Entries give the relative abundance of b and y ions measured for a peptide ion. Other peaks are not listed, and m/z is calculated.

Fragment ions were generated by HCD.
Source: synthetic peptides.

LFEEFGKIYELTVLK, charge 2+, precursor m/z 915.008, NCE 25
147.113 52 y1
260.197 100 y2
261.160 67 b2
359.265 39 y3
390.202 47 b3
460.313 34 y4
519.245 39 b4
573.397 32 y5
628.814 20 b10++
655.890 32 y11++
666.313 16 b5
685.356 23 b11++
702.440 22 y6
720.411 47 y12++
723.335 12 b6
735.879 30 b12++
784.932 80 y13++
851.430 19 b7
858.466 45 y14++
865.503 53 y7
964.514 35 b8
978.587 48 y8
1127.577 16 b9
1163.703 62 y10
1256.620 16 b10
1310.772 42 y11
1369.704 19 b11
1569.820 36 b13
1682.904 20 b14

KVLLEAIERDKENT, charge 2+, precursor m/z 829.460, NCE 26
120.066 2 y1
228.171 11 b2
234.108 6 y2
341.255 22 b3
363.151 7 y3
454.339 24 b4
491.246 17 y4
583.381 20 b5
606.273 5 y5
648.388 38 b11++
654.419 16 b6
659.336 7 y11++
712.909 68 b12++
715.878 65 y12++
762.374 21 y6
765.412 30 y13++
767.503 13 b7
769.930 100 b13++
891.417 26 y7
896.545 11 b8
1004.501 19 y8
1052.646 4 b9
1075.538 41 y9
1167.673 20 b10
1204.580 36 y10
1295.768 9 b11
1317.664 20 y11
1430.749 11 y12

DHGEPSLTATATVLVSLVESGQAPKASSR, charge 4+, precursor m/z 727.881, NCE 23
175.119 3 y1
253.093 3 b2
349.183 1 y3
358.706 4 y7++
368.667 1 b7++
419.190 7 b8++
439.157 6 b4
451.246 11 y9++
454.709 4 b9++
494.762 13 y10++
505.233 13 b10++
540.751 7 b11++
543.637 2 y16+++
559.283 22 y11++
591.275 15 b12++
608.818 59 y12++
623.242 3 b6
640.810 13 b13++
645.368 7 y6
665.360 36 y13++
697.352 26 b14++
708.876 97 y14++
716.405 4 y7
736.326 10 b7
746.886 15 b15++
758.410 87 y15++
790.402 4 b16++
814.952 100 y16++
837.374 7 b8
844.464 7 y8
864.486 24 y17++
901.485 3 y9
908.411 11 b9
915.010 43 y18++
950.529 19 y19++
988.517 5 y10
1001.052 13 y20++
1009.458 4 b10
1036.571 4 y21++
1080.496 5 b11
1087.095 1 y22++
1117.560 4 y11
1181.543 4 b12
1216.628 2 y12
1280.612 5 b13
1393.696 2 b14
1416.744 1 y14

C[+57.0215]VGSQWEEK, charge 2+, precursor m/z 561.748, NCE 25
147.113 4 y1
260.106 30 b2
276.155 6 y2
317.128 5 b3
360.172 1 y5++
403.688 1 y6++
404.160 2 b4
405.198 3 y3
432.198 1 y7++
481.733 1 y8++
532.218 1 b5
591.277 7 y4
718.298 1 b6
719.336 4 y5
806.368 8 y6
847.340 2 b7
863.389 100 y7
962.458 5 y8
976.383 1 b8